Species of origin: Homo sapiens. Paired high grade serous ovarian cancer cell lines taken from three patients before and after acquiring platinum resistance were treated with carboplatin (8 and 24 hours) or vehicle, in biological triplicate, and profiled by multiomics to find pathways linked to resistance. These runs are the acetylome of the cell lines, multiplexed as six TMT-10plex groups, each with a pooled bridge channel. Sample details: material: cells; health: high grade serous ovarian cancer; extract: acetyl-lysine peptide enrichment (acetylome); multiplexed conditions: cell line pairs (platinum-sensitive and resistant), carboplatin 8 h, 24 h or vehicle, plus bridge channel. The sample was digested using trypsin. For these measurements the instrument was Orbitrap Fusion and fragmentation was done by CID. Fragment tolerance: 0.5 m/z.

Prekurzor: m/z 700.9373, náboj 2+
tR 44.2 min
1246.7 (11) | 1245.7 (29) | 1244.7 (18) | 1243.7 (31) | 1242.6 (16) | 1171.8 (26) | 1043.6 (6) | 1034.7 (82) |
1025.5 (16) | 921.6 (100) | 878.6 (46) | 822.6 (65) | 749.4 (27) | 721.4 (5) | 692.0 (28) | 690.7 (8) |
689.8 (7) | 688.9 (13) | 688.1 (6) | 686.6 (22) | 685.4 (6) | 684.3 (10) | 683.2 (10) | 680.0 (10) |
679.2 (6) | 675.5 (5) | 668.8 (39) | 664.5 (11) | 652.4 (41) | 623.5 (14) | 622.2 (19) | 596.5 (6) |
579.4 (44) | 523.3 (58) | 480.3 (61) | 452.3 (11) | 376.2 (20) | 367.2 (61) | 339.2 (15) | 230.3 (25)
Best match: (+229.16)-HIVK(+42.01)EFK(+229.16)
Assignment confidence: 0.99
Theoretical neutral mass: 1399.8593 Da
Precursor mass error: +0.5 ppm
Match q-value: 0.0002
Protein: Stress-70 protein, mitochondrial (HSPA9, P38646)
Organism: Homo sapiens
Measured neutral mass: 1399.860 Da
What each peak is: 376.2 y1 | 523.3 y2 | 652.4 y3 | 822.6 y4 | 921.6 y5 | 1034.7 y6 | 367.2 b1 | 480.3 b2 | 579.4 b3 | 749.4 b4 | 878.6 b5 | 1025.5 b6 | 339.2 a1 | 452.3 a2 | 721.4 a4 | 692.0 prec-18^2+